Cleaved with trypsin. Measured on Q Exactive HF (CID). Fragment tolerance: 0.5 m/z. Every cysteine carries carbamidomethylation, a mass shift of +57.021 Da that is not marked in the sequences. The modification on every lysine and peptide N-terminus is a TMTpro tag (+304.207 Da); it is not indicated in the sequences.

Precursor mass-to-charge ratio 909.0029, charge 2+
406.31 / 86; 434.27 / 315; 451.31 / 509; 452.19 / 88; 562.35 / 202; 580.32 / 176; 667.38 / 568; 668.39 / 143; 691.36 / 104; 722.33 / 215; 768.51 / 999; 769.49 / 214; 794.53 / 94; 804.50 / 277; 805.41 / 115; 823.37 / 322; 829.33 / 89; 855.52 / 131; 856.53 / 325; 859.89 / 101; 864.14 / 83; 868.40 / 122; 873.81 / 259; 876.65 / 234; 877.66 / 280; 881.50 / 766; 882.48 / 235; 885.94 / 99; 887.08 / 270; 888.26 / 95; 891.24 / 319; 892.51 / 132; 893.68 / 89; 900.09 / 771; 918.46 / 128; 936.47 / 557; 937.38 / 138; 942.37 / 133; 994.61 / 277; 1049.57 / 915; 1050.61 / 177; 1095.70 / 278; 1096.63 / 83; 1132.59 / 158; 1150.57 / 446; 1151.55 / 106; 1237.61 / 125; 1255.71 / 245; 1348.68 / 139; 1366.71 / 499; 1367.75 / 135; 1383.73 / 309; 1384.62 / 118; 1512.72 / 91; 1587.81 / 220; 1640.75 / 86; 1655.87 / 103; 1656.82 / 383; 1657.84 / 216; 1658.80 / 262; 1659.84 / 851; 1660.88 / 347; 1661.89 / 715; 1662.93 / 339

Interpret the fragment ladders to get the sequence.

A precursor at m/z 909.0029 with charge 2+ means a neutral mass of 1815.991 Da.

We read the y series from the C-terminus, starting from water plus a proton (19.018):
y1 451.31: +432.29 = K(+304.21)
y2 580.32: +129.01 = E
y3 667.38: +87.06 = S
y4 768.51: +101.13 = T
y5 881.50: +112.99 = L/I
y6 994.61: +113.11 = L/I
y7 1095.70: +101.09 = T
y8 1255.71: +160.01 = C(+57.02)
y9 1383.73: +128.02 = Q
Gap between the last y ion and the whole peptide (MH+): 433.27 = E with the terminal +304.21

b series | from N-terminus | start H+ (1.007):
b1 434.27: +433.26 = E with the terminal +304.21
b2 562.35: +128.08 = Q
b3 722.33: +159.98 = C(+57.02)
b4 823.37: +101.04 = T
b5 936.47: +113.10 = L/I
b6 1049.57: +113.10 = L/I
b7 1150.57: +101.00 = T
b8 1237.61: +87.04 = S
b9 1366.71: +129.10 = E
From the last b ion to the whole peptide (MH+, less water): 432.28 = K(+304.21)

The match is the peptide EQCTLLTSEK. Its calculated mass is 1815.990 Da. The ladders do not distinguish L from I.

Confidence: confident, 99%
Fragment annotation:
  451.31 y(1) +K
  580.32 y(2) +E
  667.38 y(3) +S
  768.51 y(4) +T
  881.50 y(5) +L
  994.61 y(6) +L
  1095.70 y(7) +T
  1255.71 y(8) +C
  1383.73 y(9) +Q
  434.27 b(1) +E
  562.35 b(2) +Q
  722.33 b(3) +C
  823.37 b(4) +T
  936.47 b(5) +L
  1049.57 b(6) +L
  1150.57 b(7) +T
  1237.61 b(8) +S
  1366.71 b(9) +E
  918.46 b(5)-H2O
  1132.59 b(7)-H2O
  1348.68 b(9)-H2O
  406.31 a(1)
  900.09 precursor-H2O++
  452.19 y(1) iso1
  668.39 y(3) iso1
  769.49 y(4) iso1
  882.48 y(5) iso1
  937.38 b(5) iso1
  1050.61 b(6) iso1
  1096.63 y(7) iso1
  1151.55 b(7) iso1
  1367.75 b(9) iso1
  1384.62 y(9) iso1